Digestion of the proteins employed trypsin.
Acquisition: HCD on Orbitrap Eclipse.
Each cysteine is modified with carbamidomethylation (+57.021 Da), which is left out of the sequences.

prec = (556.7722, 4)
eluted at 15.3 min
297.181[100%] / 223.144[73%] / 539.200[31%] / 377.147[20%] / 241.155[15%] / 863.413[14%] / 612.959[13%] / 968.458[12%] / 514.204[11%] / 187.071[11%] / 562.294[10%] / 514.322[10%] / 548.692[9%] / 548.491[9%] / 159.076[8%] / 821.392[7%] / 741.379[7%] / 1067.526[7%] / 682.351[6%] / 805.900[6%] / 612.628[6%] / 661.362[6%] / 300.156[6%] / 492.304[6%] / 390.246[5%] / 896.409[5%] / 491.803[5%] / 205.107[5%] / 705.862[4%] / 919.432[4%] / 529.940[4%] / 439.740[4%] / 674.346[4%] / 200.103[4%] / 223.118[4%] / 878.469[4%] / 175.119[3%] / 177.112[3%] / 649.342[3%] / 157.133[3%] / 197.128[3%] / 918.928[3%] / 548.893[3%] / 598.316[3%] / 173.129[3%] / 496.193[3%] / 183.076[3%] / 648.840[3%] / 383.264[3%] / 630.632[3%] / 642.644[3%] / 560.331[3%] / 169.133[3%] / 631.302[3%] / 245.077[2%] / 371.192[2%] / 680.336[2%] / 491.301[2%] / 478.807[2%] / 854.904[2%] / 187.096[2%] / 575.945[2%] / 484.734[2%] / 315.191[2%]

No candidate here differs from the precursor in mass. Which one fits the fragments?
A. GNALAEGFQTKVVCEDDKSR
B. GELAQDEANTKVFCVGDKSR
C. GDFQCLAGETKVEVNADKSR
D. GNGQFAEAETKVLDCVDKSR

Result: B, GELAQDEANTKVFCVGDKSR.

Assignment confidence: 0.99
Identified fragments: 159.076: a2 | 175.119: y1 | 187.071: b2 | 300.156: b3 | 371.192: b4 | 390.246: y3 | 484.734: y8 2+ | 562.294: y5 | 575.945: y15 3+ | 598.316: y10 2+ | 648.840: y11 2+ | 649.342: y11 2+ isotope | 661.362: y6 | 705.862: y12 2+ | 741.379: y13 2+ | 805.900: y14 2+ | 821.392: y7 | 854.904: y15-NH3 2+ | 863.413: y15 2+ | 918.928: y16-NH3 2+ | 919.432: y16-NH3 2+ isotope | 968.458: y8 | 1067.526: y9